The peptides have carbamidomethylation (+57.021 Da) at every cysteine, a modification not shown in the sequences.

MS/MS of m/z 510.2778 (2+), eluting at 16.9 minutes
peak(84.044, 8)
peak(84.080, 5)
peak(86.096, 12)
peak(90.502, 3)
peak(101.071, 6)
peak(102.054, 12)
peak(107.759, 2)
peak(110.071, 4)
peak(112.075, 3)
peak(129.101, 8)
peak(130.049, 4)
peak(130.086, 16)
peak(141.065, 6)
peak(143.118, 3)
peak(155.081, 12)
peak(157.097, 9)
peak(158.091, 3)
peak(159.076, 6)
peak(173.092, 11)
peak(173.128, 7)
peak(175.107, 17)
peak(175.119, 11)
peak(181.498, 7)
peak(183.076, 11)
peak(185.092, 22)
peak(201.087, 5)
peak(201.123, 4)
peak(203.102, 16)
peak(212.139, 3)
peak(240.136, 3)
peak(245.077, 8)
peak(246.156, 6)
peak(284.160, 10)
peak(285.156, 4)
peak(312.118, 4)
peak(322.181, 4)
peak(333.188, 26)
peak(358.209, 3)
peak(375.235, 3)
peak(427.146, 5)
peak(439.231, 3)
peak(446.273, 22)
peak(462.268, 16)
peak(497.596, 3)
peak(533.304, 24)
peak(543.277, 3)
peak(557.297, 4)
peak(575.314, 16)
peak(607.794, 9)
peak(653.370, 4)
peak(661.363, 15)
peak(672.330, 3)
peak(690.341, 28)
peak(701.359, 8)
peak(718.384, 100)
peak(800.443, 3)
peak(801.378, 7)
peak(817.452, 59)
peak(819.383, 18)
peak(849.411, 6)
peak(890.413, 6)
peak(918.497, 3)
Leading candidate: TTVGQASSIR
Probability correct: 99%
Competing matches: n/a
Mods: none | Formula: C41H74N14O16 | Error: +0.3 ppm | Share of listed intensity explained: 57% | Bonds covered: 8 of 9 | Observed mass: 1018.541 Da | Order taken from the database: S8-I9
Fragment ions: 84.044 Q-NH3 immonium | 86.096 L/I immonium | 101.071 Q immonium | 129.101 internal VG-CO | 141.065 internal AS-H2O | 157.097 internal VG | 158.091 y1-NH3 | 159.076 internal AS | 173.128 internal TV-CO | 175.107 a2 | 175.119 y1 | 185.092 b2-H2O | 201.123 internal TV | 203.102 b2 | 284.160 b3-H2O | 285.156 internal VGQ | 322.181 y6-H2O++ | 358.209 y3-NH3 | 375.235 y3 | 462.268 y4 | 533.304 y5 | 661.363 y6 | 701.359 y7-NH3 | 718.384 y7 | 817.452 y8 | 918.497 y9

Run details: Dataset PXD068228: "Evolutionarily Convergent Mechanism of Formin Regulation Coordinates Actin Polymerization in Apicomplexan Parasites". This sample is of Toxoplasma gondii ME49 origin. Conditions of this sample: strain: ME49; extract: in-gel tryptic digest. enzyme=trypsin. Instrument for these spectra: Orbitrap Eclipse.